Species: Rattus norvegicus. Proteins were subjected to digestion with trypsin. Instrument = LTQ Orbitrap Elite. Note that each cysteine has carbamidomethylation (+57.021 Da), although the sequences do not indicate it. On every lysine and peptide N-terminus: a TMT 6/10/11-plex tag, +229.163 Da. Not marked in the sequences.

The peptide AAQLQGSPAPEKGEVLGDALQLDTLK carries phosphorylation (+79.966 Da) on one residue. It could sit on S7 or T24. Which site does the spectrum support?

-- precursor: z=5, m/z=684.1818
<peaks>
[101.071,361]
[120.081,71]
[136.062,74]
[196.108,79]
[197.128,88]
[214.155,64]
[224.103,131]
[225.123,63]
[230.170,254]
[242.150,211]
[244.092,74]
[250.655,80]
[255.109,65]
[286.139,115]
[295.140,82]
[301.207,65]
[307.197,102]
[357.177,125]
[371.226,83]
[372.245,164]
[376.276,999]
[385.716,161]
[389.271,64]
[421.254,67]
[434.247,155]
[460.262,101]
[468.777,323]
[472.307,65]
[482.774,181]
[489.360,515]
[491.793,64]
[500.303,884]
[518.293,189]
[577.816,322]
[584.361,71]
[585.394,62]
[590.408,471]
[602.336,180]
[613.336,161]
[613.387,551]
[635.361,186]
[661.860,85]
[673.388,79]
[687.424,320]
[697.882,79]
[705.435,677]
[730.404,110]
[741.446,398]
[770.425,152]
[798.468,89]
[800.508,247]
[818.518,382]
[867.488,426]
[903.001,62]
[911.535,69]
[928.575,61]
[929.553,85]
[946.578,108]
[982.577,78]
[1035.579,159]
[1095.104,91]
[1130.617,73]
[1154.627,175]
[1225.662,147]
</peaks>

S7 is the site: AAQLQGS(ph)PAPEKGEVLGDALQLDTLK. The modification must be on S7, not on T24, to fit y3 at 590.408, y4 at 705.435 and y5 at 818.518.

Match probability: 99%
Peak assignments: 101.071 is immonium Q; 214.155 is internal QL-CO; 230.170 is whole tag; 242.150 is internal QL; 244.092 is internal GDA; 286.139 is internal GEV; 301.207 is b1; 357.177 is internal QLD; 372.245 is b2; 376.276 is y1; 472.307 is a3; 489.360 is y2; 500.303 is b3; 584.361 is internal PEK; 585.394 is a4; 590.408 is y3; 613.387 is b4; 687.424 is y4-H2O; 705.435 is y4; 741.446 is b5; 770.425 is internal PEKGE; 798.468 is b6; 800.508 is y5-H2O; 818.518 is y5; 867.488 is b7-H3PO4; 903.001 is b14-H3PO4^2; 928.575 is y6-H2O; 929.553 is y6-NH3; 946.578 is y6; 1035.579 is b9-H3PO4; 1095.104 is b18-H3PO4^2; 1130.617 is b19-H3PO4^2